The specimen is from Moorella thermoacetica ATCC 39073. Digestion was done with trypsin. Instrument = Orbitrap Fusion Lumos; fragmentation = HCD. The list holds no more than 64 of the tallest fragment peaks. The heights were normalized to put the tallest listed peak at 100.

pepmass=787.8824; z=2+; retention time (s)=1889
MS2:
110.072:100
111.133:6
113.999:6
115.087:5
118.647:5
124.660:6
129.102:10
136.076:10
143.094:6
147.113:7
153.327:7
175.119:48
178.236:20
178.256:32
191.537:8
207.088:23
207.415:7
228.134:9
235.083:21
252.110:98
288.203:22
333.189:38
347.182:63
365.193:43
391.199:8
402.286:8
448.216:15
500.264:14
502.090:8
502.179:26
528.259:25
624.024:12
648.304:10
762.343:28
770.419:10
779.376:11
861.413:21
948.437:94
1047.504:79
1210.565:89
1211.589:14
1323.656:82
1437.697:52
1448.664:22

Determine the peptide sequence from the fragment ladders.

At charge 2+, a precursor m/z of 787.8824 gives a neutral mass of 1573.750 Da.

y ions read from the C-terminal end; the starting point is water plus a proton (19.018):
y1 175.119: +156.101 = R
y3 333.189: +158.070 = a gap consistent with A + S, or G + T
y4 448.216: +115.027 = D
y6 648.304: +200.088 = a gap consistent with A + E
y7 762.343: +114.039 = N
y8 861.413: +99.070 = V
y9 948.437: +87.024 = S
y10 1047.504: +99.067 = V
y11 1210.565: +163.061 = Y
y12 1323.656: +113.091 = L/I
y13 1437.697: +114.041 = N
Mass difference, last y ion to MH+: 137.06 = H

The b series is read from the N-terminus and starts from a proton (1.007):
b2 252.110: +251.103 = a gap consistent with H + N
b3 365.193: +113.083 = L/I
b4 528.259: +163.066 = Y

These singly charged ions give only part of the sequence: HNLYVSVN<gap 200.088>D<gap 158.070>R. L stands for leucine or isoleucine, which have the same mass.

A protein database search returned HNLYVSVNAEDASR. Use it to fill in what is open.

AE weighs 200.080, for the gap of 200.088.
AS weighs 158.069, for the gap of 158.070.
Peptide mass: 1573.748 Da (calculated).

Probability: 99%
Fragment ions: imm H = 110.07, b2 = 252.11, y9 = 948.44, y11 = 1210.57, y12 = 1323.66, y10 = 1047.50, b3-H2O = 347.18, y13 = 1437.70, y1 = 175.12, b3 = 365.19, y3 = 333.19, y7 = 762.34, b4 = 528.26, y8 = 861.41, b2-NH3 = 235.08, y4 = 448.22, a4 = 500.26, p-NH3++ = 779.38, y6 = 648.30, imm Y = 136.08, internal NL = 228.13, internal NLY = 391.20